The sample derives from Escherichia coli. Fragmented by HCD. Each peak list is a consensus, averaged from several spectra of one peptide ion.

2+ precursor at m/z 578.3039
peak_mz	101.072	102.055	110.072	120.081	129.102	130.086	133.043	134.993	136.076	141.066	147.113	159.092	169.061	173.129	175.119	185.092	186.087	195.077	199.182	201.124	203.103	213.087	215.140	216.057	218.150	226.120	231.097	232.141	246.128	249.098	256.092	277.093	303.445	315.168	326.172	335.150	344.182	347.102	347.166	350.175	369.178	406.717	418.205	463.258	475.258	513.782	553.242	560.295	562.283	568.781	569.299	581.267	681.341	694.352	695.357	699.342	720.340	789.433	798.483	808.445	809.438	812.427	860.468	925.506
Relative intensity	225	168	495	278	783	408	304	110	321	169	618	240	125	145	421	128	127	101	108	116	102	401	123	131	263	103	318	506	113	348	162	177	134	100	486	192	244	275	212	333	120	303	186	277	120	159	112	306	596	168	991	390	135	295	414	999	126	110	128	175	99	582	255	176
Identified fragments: y1 = 147.113, y2 = 218.150, y5 = 562.283, y6 = 699.342, y6^2 = 350.175, y7 = 812.427, y7^2 = 406.717, y8 = 925.506, y8^2 = 463.258, y9^2 = 513.782, b2 = 231.097, b3 = 344.182, y1-H2O = 129.102, y1-NH3 = 130.086, y2-NH3 = 201.124, b2-H2O = 213.087, b3-H2O = 326.172, a1 = 102.055, a2 = 203.103, precursor-H2O^2 = 569.299, int(TI) = 215.140, imm Q = 101.072, imm H = 110.072
Peptide: ETILHSEQAK
Confidence: 99%
Monoisotopic mass: 1154.5932 Da
Backbone bonds with an ion: 7 of 9
Source protein: Selenide, water dikinase (selD, P16456)
Location: 27-36